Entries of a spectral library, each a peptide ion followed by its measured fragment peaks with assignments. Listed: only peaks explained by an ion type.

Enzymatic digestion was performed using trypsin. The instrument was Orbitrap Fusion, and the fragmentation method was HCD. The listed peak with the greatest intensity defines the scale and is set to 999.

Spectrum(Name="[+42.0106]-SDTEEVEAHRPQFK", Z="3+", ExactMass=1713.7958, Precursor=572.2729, peaks={147.113: (136, "y(1)"), 201.123: (263, "int. EV-CO"), 203.103: (180, "int. TE-CO"), 213.087: (122, "int. TE-H2O"), 217.082: (111, "a(2)"), 226.119: (101, "int. PQ"), 227.066: (536, "b(2)-H2O"), 229.118: (146, "int. EV"), 231.098: (246, "int. TE"), 241.082: (136, "int. EE-H2O"), 259.093: (279, "int. EE"), 294.182: (221, "y(2)"), 318.130: (74, "a(3)"), 328.114: (436, "b(3)-H2O"), 340.150: (121, "int. EEV-H2O"), 346.125: (141, "b(3)"), 358.161: (84, "int. EEV"), 360.140: (160, "int. TEE"), 406.730: (154, "y(6)^2+"), 442.249: (405, "y(7)^2+"), 457.157: (180, "b(4)-H2O"), 475.167: (140, "b(4)"), 494.247: (97, "int. EAHR"), 497.764: (176, "y(8)-H2O^2+"), 506.770: (391, "y(8)^2+"), 519.293: (495, "y(4)"), 547.299: (94, "y(9)-H2O^2+"), 556.304: (742, "y(9)^2+"), 611.820: (428, "y(10)-H2O^2+"), 620.826: (999, "y(10)^2+"), 675.394: (479, "y(5)"), 676.341: (478, "y(11)-H2O^2+"), 685.347: (987, "y(11)^2+"), 726.864: (106, "y(12)-H2O^2+"), 735.870: (525, "y(12)^2+"), 784.379: (220, "y(13)-H2O^2+"), 793.384: (420, "y(13)^2+"), 812.452: (595, "y(6)"), 883.490: (619, "y(7)"), 995.512: (69, "y(8)-NH3"), 1012.531: (678, "y(8)"), 1111.599: (228, "y(9)"), 1240.644: (109, "y(10)")})
Certainty: 99%

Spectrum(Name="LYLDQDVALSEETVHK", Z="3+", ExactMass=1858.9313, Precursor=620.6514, peaks={183.113: (50, "int. LS-H2O"), 187.108: (40, "int. DV-CO"), 201.123: (104, "int. LS"), 215.103: (43, "int. DV"), 217.082: (51, "int. SE"), 229.119: (80, "int. LD"), 237.135: (43, "int. VH"), 244.093: (217, "int. DQ"), 249.160: (999, "a(2)"), 266.161: (116, "y(2)-H2O"), 277.155: (303, "b(2)"), 284.172: (377, "y(2)"), 286.140: (67, "int. DVA"), 343.161: (70, "int. QDV"), 357.177: (81, "int. LDQ"), 359.120: (335, "int. DQD"), 383.240: (83, "y(3)"), 392.182: (53, "int. YLD"), 415.206: (65, "y(7)^2+"), 458.188: (117, "int. DQDV"), 472.204: (211, "int. LDQD"), 484.288: (105, "y(4)"), 505.265: (46, "b(4)"), 595.319: (50, "y(5)-H2O"), 613.331: (168, "y(5)"), 669.836: (41, "y(12)-NH3^2+"), 735.859: (76, "y(13)^2+"), 742.373: (161, "y(6)"), 748.350: (147, "b(6)"), 792.398: (52, "y(14)^2+"), 811.393: (70, "y(7)-H2O"), 829.405: (819, "y(7)"), 918.451: (36, "b(8)"), 924.475: (61, "y(8)-H2O"), 942.489: (431, "y(8)"), 995.517: (87, "y(9)-H2O"), 1013.525: (805, "y(9)"), 1112.593: (186, "y(10)"), 1227.621: (202, "y(11)")})
Certainty: 99%

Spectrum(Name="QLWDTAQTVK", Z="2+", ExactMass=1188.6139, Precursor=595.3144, peaks={129.102: (693, "y(1)-H2O"), 130.086: (244, "y(1)-NH3"), 147.113: (323, "y(1)"), 159.092: (999, "imm. W"), 201.123: (127, "int. TV"), 214.155: (783, "a(2)"), 224.140: (429, "b(2)-H2O"), 242.150: (186, "b(2)"), 347.229: (255, "y(3)"), 411.202: (141, "b(3)-NH3"), 466.228: (169, "y(8)-NH3^2+"), 475.291: (162, "y(4)"), 525.249: (155, "b(4)-H2O"), 546.327: (266, "y(5)"), 586.311: (269, "precursor-H2O^2+"), 647.374: (608, "y(6)"), 697.338: (134, "b(6)-H2O"), 762.401: (924, "y(7)"), 825.391: (205, "b(7)-H2O"), 948.481: (859, "y(8)")})
Certainty: 99%